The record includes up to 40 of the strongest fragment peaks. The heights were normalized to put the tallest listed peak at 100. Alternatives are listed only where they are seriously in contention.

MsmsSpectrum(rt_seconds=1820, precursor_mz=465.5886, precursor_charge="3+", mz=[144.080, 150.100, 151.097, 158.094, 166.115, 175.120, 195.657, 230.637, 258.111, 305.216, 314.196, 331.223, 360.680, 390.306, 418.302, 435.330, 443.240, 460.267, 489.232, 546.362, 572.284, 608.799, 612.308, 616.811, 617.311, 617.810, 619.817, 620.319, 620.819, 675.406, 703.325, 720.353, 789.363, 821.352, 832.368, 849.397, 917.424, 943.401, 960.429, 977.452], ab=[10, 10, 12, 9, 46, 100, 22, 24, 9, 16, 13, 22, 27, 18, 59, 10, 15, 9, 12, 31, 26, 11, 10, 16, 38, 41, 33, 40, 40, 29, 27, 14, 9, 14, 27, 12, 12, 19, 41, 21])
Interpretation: (+304.21)-IQEMEERR
Reliability: near certain
PTMs: a TMTpro tag on the N-terminus
Cleavages seen: 6 of 7
Protein: Formin-binding protein 1 (Fnbp1, Q80TY0)
Position in protein: 216-223
Species: Mus musculus
Fragment ions:
175.120  y1 +R
331.223  y2 +R
166.115  y2++
460.267  y3 +E
230.637  y3++
720.353  y5 +ME
360.680  y5++
849.397  y6 +E
977.452  y7 +Q
489.232  y7++
418.302  b1 +(+304.21)-I
546.362  b2 +Q
675.406  b3 +E
158.094  y1-NH3
314.196  y2-NH3
443.240  y3-NH3
572.284  y4-NH3
703.325  y5-NH3
832.368  y6-NH3
960.429  y7-NH3
390.306  a1
258.111  internal QE
305.216  tag ion

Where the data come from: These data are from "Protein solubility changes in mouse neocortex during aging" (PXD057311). Material from Mus musculus was analysed. The sample: run type: fraction series; material: neocortex; fraction: basic pH fraction 42. Proteins were subjected to digestion with trypsin. The peptide ions were fragmented by HCD; the mass spectrometer was Orbitrap Exploris 480.